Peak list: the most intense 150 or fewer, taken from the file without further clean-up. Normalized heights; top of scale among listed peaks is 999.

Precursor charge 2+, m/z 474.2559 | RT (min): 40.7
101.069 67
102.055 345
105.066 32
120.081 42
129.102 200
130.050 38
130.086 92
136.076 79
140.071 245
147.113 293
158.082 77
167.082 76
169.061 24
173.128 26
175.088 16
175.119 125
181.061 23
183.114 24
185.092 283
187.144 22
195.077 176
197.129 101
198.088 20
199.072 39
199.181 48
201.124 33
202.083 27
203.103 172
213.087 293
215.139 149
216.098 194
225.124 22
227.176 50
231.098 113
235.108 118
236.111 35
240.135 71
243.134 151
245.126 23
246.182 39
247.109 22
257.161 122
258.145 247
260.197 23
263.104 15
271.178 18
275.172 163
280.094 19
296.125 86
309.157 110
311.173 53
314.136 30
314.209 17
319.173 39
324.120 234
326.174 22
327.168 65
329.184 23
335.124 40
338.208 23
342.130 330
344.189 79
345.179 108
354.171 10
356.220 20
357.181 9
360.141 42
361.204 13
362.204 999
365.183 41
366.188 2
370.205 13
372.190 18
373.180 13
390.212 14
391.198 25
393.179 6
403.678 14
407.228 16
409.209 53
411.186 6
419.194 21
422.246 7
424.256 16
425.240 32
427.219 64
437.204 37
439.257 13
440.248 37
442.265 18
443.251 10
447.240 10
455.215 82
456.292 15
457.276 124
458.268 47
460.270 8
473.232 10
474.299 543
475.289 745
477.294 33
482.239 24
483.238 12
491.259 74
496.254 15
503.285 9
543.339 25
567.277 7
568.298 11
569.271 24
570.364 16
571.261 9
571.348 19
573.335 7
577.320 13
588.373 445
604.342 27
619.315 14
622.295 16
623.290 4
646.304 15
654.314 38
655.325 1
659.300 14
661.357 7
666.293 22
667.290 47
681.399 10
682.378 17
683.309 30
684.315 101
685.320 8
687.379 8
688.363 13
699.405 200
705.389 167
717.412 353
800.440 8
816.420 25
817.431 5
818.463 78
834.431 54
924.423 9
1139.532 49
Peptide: ETELLSQK 99%
Elemental formula: C40H70N10O16 | Monoisotopic mass: 946.4971 Da | Intensity explained: 51% | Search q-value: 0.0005
Fragment ions: a1 102.055, y1-18 129.102, y1-17 130.086, y1 147.113, internal LS-28 173.128, internal LS-18 183.114, internal SQ-18 198.088, internal LL-28 199.181, internal LS 201.124, a2 203.103, b2-18 213.087, internal EL-28 215.139, internal SQ 216.098, internal EL-18 225.124, internal LL 227.176, b2 231.098, internal EL 243.134, y2-18 257.161, y2-17 258.145, y2 275.172, internal LSQ-18 311.173, internal LLS 314.209, internal LSQ 329.184, internal ELL-18 338.208, b3-18 342.130, y3-17 345.179, internal ELL 356.220, b3 360.141, y3 362.204, internal LLSQ 442.265, internal ELLS 443.251, b4-18 455.215, y4-18 457.276, b5-18 568.298, y5-18 570.364, y5-17 571.348, y5 588.373, b6-18 655.325, y6-18 699.405, y6 717.412, y7 818.463

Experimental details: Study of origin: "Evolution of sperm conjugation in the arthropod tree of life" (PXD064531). Experimental condition: organism: Cuerna striata; material: spermatostyles (pooled from several males); extract: SDS-PAGE gel slice, in-gel tryptic digest; fraction: gel slice 2. Proteins were proteolysed with trypsin. Mass spectrometer used: Orbitrap Fusion Lumos.